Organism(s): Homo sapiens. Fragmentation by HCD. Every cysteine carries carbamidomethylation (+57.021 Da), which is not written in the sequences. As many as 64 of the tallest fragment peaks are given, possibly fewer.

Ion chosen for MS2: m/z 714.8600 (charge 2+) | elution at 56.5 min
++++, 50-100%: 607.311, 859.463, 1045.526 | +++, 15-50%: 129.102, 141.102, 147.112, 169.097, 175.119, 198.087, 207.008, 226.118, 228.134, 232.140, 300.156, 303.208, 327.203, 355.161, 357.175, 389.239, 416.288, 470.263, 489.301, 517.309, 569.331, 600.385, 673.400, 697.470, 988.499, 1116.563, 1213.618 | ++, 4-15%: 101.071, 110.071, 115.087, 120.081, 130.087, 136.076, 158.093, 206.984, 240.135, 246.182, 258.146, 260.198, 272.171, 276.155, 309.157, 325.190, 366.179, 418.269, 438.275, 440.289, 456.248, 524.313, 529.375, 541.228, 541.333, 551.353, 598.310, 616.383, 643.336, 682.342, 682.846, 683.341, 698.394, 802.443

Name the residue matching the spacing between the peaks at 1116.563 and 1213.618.
They sit 97.055 apart, and that matches proline (P) (residue mass 97.053).

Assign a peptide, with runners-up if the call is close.
  GSAPAGEGEGVTLQR (0.99)

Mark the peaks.
101.071 -> Q immonium, 141.102 -> internal AP-CO, 158.093 -> y1-NH3, 169.097 -> internal AP, 175.119 -> y1, 198.087 -> b3-H2O, 226.118 -> internal PAG, 240.135 -> internal APA, 258.146 -> internal GVT, 355.161 -> internal PAGE, 366.179 -> b5-H2O, 517.309 -> y4, 541.228 -> internal PAGEGE, 598.310 -> y12-H2O^2, 607.311 -> y12^2, 616.383 -> y5, 673.400 -> y6, 802.443 -> y7, 859.463 -> y8, 988.499 -> y9, 1045.526 -> y10, 1116.563 -> y11, 1213.618 -> y12